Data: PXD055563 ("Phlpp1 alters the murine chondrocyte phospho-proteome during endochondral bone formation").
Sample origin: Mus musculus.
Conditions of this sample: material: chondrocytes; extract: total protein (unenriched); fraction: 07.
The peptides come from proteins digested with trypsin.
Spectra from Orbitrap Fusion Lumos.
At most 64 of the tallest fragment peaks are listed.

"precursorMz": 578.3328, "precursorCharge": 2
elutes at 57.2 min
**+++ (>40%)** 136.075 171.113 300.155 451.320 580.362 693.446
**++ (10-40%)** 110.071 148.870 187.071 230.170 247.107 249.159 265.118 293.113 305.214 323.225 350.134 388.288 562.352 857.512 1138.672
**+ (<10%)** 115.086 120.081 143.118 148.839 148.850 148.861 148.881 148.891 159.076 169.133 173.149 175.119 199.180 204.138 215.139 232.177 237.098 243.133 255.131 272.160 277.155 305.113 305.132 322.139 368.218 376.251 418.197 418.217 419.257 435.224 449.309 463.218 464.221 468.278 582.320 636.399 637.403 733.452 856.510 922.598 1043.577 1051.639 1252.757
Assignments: 136.075 imm. Y, 143.118 a2, 159.076 internal GE-CO, 171.113 b2, 187.071 internal GE, 215.139 internal LE-CO, 243.133 internal LE, 249.159 internal YL-CO, 265.118 internal EY-CO, 272.160 a3, 277.155 internal YL, 293.113 internal EY, 300.155 b3, 305.214 intact tag, 350.134 internal GEY, 435.224 a4, 451.320 y1, 463.218 b4, 562.352 y2-H2O, 580.362 y2, 693.446 y3, 856.510 y4
Leading candidate: IGEYLEK(tmtpro) (confidence 95%)
Formula: C47[13C]7H87N9[15N]2O16 | Calculated monoisotopic mass: 1154.6508 Da | Error: +0.2 ppm | From protein: Cullin-associated NEDD8-dissociated protein 1 (Cand1, Q6ZQ38) | Residues: 249-255 | Measured neutral mass: 1154.651 Da | Order not shown by the fragments: I1-G2